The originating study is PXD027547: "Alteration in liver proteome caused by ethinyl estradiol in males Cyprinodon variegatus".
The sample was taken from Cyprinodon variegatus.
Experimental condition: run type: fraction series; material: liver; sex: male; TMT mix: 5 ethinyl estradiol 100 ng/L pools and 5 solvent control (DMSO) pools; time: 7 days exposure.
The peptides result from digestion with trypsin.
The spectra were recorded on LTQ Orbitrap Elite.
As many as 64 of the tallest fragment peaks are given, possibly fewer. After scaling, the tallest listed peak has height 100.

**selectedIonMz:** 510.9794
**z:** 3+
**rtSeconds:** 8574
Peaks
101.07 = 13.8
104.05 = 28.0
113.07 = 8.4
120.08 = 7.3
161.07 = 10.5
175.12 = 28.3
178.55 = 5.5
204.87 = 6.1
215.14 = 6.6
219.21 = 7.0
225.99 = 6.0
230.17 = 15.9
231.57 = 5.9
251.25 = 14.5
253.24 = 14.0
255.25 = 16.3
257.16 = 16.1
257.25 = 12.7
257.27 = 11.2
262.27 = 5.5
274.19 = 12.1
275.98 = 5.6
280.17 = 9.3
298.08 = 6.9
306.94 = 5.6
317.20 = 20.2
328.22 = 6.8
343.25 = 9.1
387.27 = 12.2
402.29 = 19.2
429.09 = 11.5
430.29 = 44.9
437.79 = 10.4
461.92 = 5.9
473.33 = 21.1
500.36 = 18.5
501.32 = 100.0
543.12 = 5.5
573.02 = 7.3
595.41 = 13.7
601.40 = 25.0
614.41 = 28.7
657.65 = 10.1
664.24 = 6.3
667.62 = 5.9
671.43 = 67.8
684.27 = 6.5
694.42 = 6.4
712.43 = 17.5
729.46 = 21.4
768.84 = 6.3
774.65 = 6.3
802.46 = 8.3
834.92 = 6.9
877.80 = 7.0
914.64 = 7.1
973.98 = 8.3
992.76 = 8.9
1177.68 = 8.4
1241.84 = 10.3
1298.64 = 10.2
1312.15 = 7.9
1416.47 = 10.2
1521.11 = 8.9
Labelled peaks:
ion	m/z
imm(Q)	101.07
imm(M)	104.05
y1	175.12
int(TL)	215.14
whole tag	230.17
y2-NH3	257.16
y2	274.19
b1	317.20
int(TLI)	328.22
y3	387.27
a2	402.29
b2	430.29
a3	473.33
y4	500.36
b3	501.32
y5	601.40
b4	614.41
b5	671.43
y6-NH3	712.43
y6	729.46
Top hit: [+229.1629]-SLALGMQTLIVR
Reliability: secure, 99%
Close rivals: none found
Mods: a TMT 6/10/11-plex tag on the N-terminus; Calculated mass: 1529.9166 Da; Mass error: -0.2 ppm; Share of listed intensity explained: 58%; Bond coverage: 11 of 11; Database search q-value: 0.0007